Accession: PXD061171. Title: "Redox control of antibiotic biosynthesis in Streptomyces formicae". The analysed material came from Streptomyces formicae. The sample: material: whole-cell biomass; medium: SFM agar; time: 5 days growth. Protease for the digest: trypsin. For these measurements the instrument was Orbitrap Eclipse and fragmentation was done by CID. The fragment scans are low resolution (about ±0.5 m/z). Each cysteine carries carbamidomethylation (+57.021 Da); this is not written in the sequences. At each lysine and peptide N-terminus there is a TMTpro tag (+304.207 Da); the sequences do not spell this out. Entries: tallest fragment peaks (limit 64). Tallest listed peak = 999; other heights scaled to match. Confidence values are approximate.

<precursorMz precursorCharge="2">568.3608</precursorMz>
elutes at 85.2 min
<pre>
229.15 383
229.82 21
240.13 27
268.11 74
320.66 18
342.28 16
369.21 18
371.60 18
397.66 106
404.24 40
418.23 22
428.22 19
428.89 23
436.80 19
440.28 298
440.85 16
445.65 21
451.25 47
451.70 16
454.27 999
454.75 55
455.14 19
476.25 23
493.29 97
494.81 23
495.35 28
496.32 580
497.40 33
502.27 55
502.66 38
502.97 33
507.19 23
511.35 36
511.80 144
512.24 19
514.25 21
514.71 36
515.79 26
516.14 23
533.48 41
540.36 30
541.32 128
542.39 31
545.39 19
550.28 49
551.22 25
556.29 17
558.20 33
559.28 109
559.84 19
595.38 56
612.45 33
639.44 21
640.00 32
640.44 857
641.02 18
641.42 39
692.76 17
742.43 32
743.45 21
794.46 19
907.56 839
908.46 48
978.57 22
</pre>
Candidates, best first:
#1 VHVPGLPL (prob. 99%)
Modifications: only the fixed ones
Elemental formula: C48[13C]7H91N11[15N]2O12
Monoisotopic mass: 1134.7086 Da
Precursor mass error: -1.3 ppm
Explained intensity: 71%
Bonds covered: 5 of 7
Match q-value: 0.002
Cleavage: one end was not made by the enzyme
Annotated peaks: y2 229.15; y3 342.28; b5²⁺ 397.66; b1 404.24; b6²⁺ 454.27; y5 496.32; y5 13C 497.40; b2 541.32; b2 13C 542.39; precursor-H2O²⁺ 559.28; y6 595.38; a3 612.45; b3 640.44; b5 794.46; b6 907.56; b6 13C 908.46